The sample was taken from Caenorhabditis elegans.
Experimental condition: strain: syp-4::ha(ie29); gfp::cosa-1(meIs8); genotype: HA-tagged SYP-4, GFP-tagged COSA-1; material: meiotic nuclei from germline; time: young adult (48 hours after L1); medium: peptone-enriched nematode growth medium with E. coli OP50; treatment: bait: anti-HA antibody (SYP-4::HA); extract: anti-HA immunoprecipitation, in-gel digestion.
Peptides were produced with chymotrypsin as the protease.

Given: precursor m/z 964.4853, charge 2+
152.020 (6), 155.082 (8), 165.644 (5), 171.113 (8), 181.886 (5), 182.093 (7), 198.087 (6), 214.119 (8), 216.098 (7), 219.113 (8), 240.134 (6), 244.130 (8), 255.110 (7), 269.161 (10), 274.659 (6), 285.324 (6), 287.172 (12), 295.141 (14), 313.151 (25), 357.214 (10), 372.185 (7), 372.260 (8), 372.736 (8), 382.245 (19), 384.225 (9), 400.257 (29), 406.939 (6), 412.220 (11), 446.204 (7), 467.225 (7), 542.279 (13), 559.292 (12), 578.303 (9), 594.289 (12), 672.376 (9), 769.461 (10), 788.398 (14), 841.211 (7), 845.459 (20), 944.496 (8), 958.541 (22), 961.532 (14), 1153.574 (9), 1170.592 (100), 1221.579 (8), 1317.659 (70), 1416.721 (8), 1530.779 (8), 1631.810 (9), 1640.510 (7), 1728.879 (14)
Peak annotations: y5 = 594.289; y7 +PP = 788.398; y8 +R = 944.496; y10 +PE = 1170.592; y11 +F = 1317.659; y12 +V = 1416.721; y13 +N = 1530.779; y14 +T = 1631.810; y15 +P = 1728.879; y10-NH3 = 1153.574; b2-H2O = 182.093; a3 = 269.161; int(TN-H2O) = 198.087; int(NV) = 214.119; int(TN) = 216.098; int(PTN-H2O) = 295.141; int(PTN) = 313.151; int(PTNV) = 412.220; int(PTNVF) = 559.292
Shortlist:
  QAPTNVFPERPPAQNVY, 99%
Mods: none
Calculated mass: 1926.9588 Da
Precursor error: -1.4 ppm
Share of listed intensity explained: 53%
Bond coverage: 9 of 16
Stretches of unproven order: Q1-A2, P8-E9, A13-Y17